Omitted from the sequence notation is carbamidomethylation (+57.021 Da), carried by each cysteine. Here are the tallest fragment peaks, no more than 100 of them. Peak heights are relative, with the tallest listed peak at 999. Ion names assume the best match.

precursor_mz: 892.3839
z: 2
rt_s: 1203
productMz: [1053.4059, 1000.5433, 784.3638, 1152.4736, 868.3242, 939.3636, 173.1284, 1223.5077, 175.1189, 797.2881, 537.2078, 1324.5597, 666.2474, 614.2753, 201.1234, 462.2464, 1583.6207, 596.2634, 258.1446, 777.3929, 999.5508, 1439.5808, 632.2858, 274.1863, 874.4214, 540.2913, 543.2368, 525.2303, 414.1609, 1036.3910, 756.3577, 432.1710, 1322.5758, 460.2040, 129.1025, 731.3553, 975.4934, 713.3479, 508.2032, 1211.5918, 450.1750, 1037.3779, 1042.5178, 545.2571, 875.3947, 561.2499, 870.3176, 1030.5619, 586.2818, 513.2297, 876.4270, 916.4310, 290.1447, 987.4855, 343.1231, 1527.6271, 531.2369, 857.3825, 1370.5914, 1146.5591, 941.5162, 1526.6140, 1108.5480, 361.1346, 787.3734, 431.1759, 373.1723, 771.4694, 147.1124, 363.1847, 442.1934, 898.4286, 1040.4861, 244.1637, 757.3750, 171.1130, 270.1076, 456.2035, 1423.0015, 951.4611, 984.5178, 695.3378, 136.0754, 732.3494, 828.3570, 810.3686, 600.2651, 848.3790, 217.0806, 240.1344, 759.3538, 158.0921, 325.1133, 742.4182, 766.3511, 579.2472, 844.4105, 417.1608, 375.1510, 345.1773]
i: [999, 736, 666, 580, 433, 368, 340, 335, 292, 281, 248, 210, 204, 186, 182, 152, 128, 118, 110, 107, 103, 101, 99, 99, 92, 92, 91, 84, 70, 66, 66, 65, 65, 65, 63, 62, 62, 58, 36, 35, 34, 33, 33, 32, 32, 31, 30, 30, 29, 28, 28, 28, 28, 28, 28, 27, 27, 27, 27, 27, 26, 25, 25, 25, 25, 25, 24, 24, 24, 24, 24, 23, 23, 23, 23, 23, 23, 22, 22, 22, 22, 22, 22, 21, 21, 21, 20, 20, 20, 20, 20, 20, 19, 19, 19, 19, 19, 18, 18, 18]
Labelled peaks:
175.1189 y1 +R
290.1447 y2 +D
450.1750 y3 +C
537.2078 y4 +S
666.2474 y5 +E
797.2881 y6 +M
868.3242 y7 +A
939.3636 y8 +A
1053.4059 y9 +N
1152.4736 y10 +V
1223.5077 y11 +A
1324.5597 y12 +T
1439.5808 y13 +D
1526.6140 y14 +S
1583.6207 y15 +G
201.1234 b2 +SL
258.1446 b3 +G
345.1773 b4 +S
460.2040 b5 +D
561.2499 b6 +T
632.2858 b7 +A
731.3553 b8 +V
916.4310 b10 +NA
158.0921 y1-NH3
432.1710 y3-H2O
1036.3910 y9-NH3
240.1344 b3-H2O
442.1934 b5-H2O
543.2368 b6-H2O
614.2753 b7-H2O
713.3479 b8-H2O
898.4286 b10-H2O
173.1284 a2
171.1130 int. LG
217.0806 int. DT
361.1346 int. GSDT
373.1723 int. LGSD
375.1510 int. SDTA
1527.6271 y14 13C
Best hit: SLGSDTAVNAAMESCDR (0.99)
Error: +1.1 ppm | Matched intensity: 61% | Backbone bonds with an ion: 15 of 16 | Measured neutral mass: 1782.753 Da | Order taken from the database: S1-L2

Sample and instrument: Origin (species): Homo sapiens. Experimental condition: run type: fraction series; strain: Hep3B; material: cells; health: hepatocellular carcinoma; method: Q Exactive, data-dependent LC-MS/MS; fraction: fraction 21. Dissociation method: HCD.